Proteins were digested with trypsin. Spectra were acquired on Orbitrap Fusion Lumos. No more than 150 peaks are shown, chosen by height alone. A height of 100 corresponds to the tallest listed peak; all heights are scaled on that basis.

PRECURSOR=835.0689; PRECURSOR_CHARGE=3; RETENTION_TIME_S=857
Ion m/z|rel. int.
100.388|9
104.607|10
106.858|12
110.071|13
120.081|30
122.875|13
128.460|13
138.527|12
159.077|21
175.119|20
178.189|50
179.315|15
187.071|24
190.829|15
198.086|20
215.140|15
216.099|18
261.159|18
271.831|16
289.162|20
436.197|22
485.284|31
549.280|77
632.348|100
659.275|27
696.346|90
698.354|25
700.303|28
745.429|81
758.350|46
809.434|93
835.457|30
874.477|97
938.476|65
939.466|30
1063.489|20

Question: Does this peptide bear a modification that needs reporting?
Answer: Yes, the peptide carries oxidation on M20.

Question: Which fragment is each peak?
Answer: 175.12 (y1), 289.16 (y2), 436.20 (y3), 549.28 (y4), 696.35 (y5), 809.43 (y6), 938.48 (y7), 187.07 (b2), 659.28 (b6), 758.35 (b7), 1063.49 (b10), 485.28 (y4-64), 632.35 (y5-64), 874.48 (y7-64), 159.08 (a2), 198.09 (internal TN-18), 216.10 (internal TN), 261.16 (internal LF), 110.07 (imm. H), 120.08 (imm. F)

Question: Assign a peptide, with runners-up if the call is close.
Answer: {"GETFSHVFGTNTSSLELFLM[+15.9949]NR": "99%"}

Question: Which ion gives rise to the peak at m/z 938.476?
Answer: The peak at m/z 938.476 is the ion y7, which here means the last 7 residues (ELFLMNR), charge 1+.

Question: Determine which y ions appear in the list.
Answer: y1, y2, y3, y4, y5, y6 and y7.

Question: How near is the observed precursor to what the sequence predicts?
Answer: The calculated m/z is 835.0689, so the error is 0.0 ppm.

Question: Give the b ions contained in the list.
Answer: b2, b6, b7 and b10.